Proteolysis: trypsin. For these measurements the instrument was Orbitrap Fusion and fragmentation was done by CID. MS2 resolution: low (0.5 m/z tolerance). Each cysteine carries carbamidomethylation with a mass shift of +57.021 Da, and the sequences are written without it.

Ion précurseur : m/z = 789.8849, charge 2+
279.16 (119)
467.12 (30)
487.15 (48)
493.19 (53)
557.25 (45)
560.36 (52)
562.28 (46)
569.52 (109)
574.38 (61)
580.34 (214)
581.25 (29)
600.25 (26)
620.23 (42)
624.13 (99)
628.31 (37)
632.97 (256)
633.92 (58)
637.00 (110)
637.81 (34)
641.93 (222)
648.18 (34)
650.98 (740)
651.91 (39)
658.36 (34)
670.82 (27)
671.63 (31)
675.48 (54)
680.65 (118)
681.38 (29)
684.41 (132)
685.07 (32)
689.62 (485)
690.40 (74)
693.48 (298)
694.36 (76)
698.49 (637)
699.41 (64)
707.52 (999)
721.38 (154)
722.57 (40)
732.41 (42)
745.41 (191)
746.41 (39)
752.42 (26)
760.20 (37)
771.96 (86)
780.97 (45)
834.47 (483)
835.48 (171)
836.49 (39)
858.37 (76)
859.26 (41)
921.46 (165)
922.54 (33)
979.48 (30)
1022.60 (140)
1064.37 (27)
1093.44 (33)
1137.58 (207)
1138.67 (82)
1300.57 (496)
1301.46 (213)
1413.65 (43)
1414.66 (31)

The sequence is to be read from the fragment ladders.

A precursor at m/z 789.8849 with charge 2+ means a neutral mass of 1577.755 Da.

y ladder (C-terminus first), start = water + proton (19.018):
y2 279.16: +260.14 = a gap consistent with E + M, or F + L/I, or L/I + M(+15.99), or P + Y
y(n) 658.36: +379.20 = unidentified residues
y(n) 745.41: +87.05 = S
Final y -> MH+: 833.35 = unidentified residues

The b ladder begins at 1.007 (a proton) and is read from the N-terminus:
b(n) 487.15: +486.14 = unidentified residues
b(n) 574.38: +87.23 = S
b(n) 721.38: +147.00 = F
b(n) 834.47: +113.09 = L/I
b(n) 921.46: +86.99 = S
b(n) 1022.60: +101.14 = T
b(n) 1137.58: +114.98 = D
b(n) 1300.57: +162.99 = Y
b(n) 1413.65: +113.08 = L/I
From the final b ion to the full peptide (MH+, water subtracted): 147.10 = F

That gives [486.14]SFLSTDYLF; these steps do not settle the rest. Any L could be I.

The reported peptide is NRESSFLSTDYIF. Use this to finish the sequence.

NRES accounts for the 486.14 gap (calc. 486.219).
Its calculated mass is 1577.736 Da, and the precursor gives 1577.755.

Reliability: 99%
What each peak is: y2+ (279.16) | b4+ (487.15) | b10++ (569.52) | b5+ (574.38) | b11++ (650.98) | y5+ (658.36) | a6+ (693.48) | b12-H2O++ (698.49) | b12++ (707.52) | b6+ (721.38) | b6+ isotope (722.57) | y6+ (745.41) | y6+ isotope (746.41) | p-H2O++ (780.97) | b7+ (834.47) | b7+ isotope (835.48) | b8+ (921.46) | b8+ isotope (922.54) | b9+ (1022.60) | b10+ (1137.58) | b10+ isotope (1138.67) | b11+ (1300.57) | b11+ isotope (1301.46) | b12+ (1413.65) | b12+ isotope (1414.66)